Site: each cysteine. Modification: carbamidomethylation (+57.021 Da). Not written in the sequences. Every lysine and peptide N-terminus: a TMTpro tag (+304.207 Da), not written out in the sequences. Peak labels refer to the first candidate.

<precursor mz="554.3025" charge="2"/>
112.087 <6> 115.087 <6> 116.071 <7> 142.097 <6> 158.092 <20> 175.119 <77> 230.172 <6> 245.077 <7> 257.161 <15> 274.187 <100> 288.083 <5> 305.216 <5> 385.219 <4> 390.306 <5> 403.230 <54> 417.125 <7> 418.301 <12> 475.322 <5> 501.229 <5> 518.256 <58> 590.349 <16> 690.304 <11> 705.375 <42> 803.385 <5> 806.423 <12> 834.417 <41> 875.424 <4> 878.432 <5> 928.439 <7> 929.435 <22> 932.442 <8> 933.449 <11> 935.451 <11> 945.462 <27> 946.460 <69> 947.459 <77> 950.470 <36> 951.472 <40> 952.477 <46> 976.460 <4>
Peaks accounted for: y1 at 175.119, y2 at 274.187, y3 at 403.230, y4 at 518.256, y6 at 690.304, b1 at 418.301, b2 at 475.322, b3 at 590.349, b4 at 705.375, b5 at 834.417, y1-NH3 at 158.092, y2-NH3 at 257.161, y3-H2O at 385.219, y4-NH3 at 501.229, a1 at 390.306, a5 at 806.423, DE internal at 245.077, GDD internal at 288.083, GDDE internal at 417.125, imm. R-NH3 at 112.087, tag ion at 305.216
Ranked matches: {"LGDDEVR": "high"}
Modified residues: only the fixed ones; Elemental formula: C40[13C]7H79N11[15N]2O17; Error: +1.1 ppm; Bond coverage: 6 of 6; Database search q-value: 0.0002; Species: Homo sapiens; Measured neutral mass: 1106.590 Da; Order not shown by the fragments: none

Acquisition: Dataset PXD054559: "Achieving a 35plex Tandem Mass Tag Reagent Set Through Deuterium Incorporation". The origin of the sample is Homo sapiens. The study extends TMTpro isobaric tagging to a 35-plex set by adding deuterium-containing reporter variants, normalising non-deuterated and deuterated channels as separate sub-plexes joined by a bridge channel. The approach was applied to compare protein expression between human cell lines and to a cysteine chemoproteomics experiment for compounds binding Pin1 cysteine-113. Sample details: material: cells. Proteins were cut into peptides with trypsin. Fragmented by HCD.